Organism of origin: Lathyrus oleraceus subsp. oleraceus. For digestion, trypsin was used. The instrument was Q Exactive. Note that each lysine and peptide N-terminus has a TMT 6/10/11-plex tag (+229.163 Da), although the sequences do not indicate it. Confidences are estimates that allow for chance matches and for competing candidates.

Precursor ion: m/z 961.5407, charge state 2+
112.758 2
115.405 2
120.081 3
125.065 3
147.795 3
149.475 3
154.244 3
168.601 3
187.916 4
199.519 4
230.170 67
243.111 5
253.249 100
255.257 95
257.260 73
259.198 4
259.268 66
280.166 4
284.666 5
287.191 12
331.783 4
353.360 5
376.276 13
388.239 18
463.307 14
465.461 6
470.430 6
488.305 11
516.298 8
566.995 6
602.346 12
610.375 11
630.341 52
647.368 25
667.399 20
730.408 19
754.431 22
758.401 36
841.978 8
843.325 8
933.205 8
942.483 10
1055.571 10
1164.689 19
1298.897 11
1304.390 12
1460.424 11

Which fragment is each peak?
- 376.276: y1 +K
- 463.307: y2 +S
- 610.375: y3 +F
- 667.399: y4 +G
- 754.431: y5 +S
- 1164.689: y9
- 287.191: b1 +G
- 388.239: b2 +T
- 516.298: b3 +Q
- 630.341: b4 +N
- 758.401: b5 +Q
- 942.483: b7 +PS
- 1055.571: b8 +L
- 259.198: a1
- 488.305: a3
- 602.346: a4
- 730.408: a5
- 120.081: immonium F
- 230.170: intact tag

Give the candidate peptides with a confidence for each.
GTQNQPSLLSGFSK
Confidence in the match: 0.99

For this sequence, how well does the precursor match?
From the calculated m/z, 961.5410, an error of -0.3 ppm follows.

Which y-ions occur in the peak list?
y1, y2, y3, y4, y5 and y9.